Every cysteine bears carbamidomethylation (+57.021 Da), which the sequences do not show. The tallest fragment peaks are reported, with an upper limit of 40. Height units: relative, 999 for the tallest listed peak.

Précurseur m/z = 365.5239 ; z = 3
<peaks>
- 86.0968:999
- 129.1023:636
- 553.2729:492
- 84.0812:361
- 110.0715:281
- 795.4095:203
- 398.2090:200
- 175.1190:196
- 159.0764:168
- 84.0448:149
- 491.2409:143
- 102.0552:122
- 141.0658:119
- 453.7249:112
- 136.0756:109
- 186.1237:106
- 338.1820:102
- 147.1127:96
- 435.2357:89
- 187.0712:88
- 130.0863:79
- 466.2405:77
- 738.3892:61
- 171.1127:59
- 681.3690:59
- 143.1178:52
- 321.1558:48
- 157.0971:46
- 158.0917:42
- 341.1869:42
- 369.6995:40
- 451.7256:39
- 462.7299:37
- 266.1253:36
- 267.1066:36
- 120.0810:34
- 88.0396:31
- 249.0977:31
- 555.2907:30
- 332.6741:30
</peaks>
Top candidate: LGEGGKSQYR (prob. 0.99)
Modified residues: none; Elemental formula: C46H75N15O16; Theoretical neutral mass: 1093.5516 Da; Explained intensity: 73%; Backbone bonds with an ion: 9 of 9; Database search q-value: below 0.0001; From protein: ATPeF0D (MEDL_6716, A0A8S3Q7P2); Species: Mytilus edulis
Explained peaks:
84.0448 E-H2O immonium
84.0812 K-NH3 immonium
86.0968 L/I immonium
102.0552 E immonium
136.0756 Y immonium
143.1178 a2
158.0917 y1-NH3
159.0764 int GE-CO
171.1127 b2
175.1190 y1
186.1237 int GK
187.0712 int GE
321.1558 y2-NH3
332.6741 y5-NH3^2+
338.1820 y2
341.1869 y5^2+
369.6995 y6^2+
398.2090 y7^2+
451.7256 b9-H2O^2+
453.7249 y8-H2O^2+
462.7299 y8^2+
466.2405 y3
491.2409 y9^2+
553.2729 y4
681.3690 y5
738.3892 y6
795.4095 y7

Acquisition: Organism(s): Mytilus edulis. Sample details: material: digestive gland mitochondria; extract: phosphoprotein enrichment; treatment: normoxic control. The proteins had been digested by trypsin. Instrument | Q Exactive.